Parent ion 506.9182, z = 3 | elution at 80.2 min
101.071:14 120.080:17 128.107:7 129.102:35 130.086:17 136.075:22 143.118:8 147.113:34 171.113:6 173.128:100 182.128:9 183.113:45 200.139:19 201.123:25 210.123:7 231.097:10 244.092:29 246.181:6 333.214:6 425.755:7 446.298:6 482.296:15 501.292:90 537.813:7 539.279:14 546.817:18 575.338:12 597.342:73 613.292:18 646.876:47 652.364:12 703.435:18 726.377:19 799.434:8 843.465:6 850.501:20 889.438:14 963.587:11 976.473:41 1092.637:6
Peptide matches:
* TVGDAVSYIEEHAK (confidence 90%)
Molecular formula: C66H103N17O24
Monoisotopic mass: 1517.7362 Da
Precursor mass error: -2.2 ppm
Share of listed intensity explained: 48%
Measured neutral mass: 1517.733 Da
Cleavage: one end was not made by the enzyme
Peak annotations: y1-18 at 129.102, y1-17 at 130.086, Imm-Y at 136.075, y1 at 147.113, a2 at 173.128, b2-18 at 183.113, y2-18 at 200.139, b2 at 201.123, int. GDA at 244.092, y5 at 613.292, y6 at 726.377, y7 at 889.438, y8 at 976.473

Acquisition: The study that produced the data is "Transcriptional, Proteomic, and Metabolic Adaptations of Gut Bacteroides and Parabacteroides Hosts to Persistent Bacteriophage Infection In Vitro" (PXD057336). Digestion of the proteins employed trypsin. These are HCD spectra acquired on Orbitrap Exploris 480.